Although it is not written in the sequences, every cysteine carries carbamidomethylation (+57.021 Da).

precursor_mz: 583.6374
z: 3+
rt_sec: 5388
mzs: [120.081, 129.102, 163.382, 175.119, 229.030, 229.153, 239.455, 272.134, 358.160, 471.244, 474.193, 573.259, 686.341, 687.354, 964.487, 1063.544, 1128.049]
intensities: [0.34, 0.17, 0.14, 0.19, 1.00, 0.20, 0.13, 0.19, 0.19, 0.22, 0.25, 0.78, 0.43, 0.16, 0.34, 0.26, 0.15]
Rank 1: RN[+0.9840]DSVIVDTFHGLFK (confidence 90%)
Calculated mass: 1747.8893 Da
Precursor mass error: +0.6 ppm
Matched intensity: 54%
Neutral mass: 1747.890 Da
Marked peaks:
573.259 → b5
686.341 → b6
964.487 → y8
120.081 → imm F
1063.544 → y9
474.193 → b4
272.134 → b2
129.102 → y1-H2O

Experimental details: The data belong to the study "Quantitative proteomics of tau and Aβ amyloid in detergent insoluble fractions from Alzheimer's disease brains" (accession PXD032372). Species of origin: Homo sapiens. Experimental condition: material: frontal cortex; clinical group: Alzheimer's disease. Protein digestion was performed with trypsin. The fragmentation method was HCD, and the measurements were made on Orbitrap Eclipse.